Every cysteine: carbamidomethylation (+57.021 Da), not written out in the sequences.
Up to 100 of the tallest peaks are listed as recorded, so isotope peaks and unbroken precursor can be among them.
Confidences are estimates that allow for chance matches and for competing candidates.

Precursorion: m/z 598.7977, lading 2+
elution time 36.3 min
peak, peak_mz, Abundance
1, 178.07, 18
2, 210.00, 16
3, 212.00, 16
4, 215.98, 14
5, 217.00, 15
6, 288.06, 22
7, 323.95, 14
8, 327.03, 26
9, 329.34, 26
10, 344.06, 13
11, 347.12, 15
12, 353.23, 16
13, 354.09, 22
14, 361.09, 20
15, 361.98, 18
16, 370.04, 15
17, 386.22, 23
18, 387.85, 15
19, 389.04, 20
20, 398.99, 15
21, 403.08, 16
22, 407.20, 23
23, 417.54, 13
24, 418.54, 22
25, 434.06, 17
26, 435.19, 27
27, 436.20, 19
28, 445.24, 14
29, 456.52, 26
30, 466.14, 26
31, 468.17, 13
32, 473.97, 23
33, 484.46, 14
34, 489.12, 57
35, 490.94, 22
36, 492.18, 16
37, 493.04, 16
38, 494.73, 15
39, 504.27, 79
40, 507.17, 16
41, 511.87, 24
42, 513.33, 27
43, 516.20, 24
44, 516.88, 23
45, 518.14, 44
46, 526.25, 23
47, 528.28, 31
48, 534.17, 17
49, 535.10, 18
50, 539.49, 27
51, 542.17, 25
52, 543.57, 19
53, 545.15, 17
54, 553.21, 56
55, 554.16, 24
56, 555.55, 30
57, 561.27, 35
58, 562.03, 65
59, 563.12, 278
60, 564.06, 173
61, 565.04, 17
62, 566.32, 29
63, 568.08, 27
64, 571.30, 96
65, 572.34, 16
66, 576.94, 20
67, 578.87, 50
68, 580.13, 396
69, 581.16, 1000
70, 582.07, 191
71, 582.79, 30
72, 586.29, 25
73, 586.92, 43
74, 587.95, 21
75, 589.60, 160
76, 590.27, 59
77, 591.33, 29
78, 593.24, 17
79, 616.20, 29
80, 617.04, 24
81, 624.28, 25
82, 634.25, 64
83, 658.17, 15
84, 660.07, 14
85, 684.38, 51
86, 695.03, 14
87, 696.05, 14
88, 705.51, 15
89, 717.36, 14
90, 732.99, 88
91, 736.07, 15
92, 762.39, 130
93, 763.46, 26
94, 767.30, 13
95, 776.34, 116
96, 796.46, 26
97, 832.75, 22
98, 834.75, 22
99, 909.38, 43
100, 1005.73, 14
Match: TDAFGAATTSVR
ID confidence: 99%
Modifications: none; Chemical formula: C50H81N15O19; Calculated mass: 1195.5833 Da; Bonds covered: 4 of 11; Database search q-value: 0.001; Observed mass: 1195.581 Da; Order taken from the database: T1-A3, G5-A6, A7-T9, S10-R12
Assignments: y3 361.09 | y8 762.39 | y9 909.38 | b3 288.06 | b4 435.19 | b6 563.12 | a4 407.20 | precursor-H2O²⁺ 589.60 | y8+i 763.46

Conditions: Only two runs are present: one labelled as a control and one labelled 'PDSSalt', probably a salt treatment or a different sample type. Proteolysis: trypsin. Fragmentation used: CID. Low-resolution MS/MS; allow 0.5 m/z on fragment masses.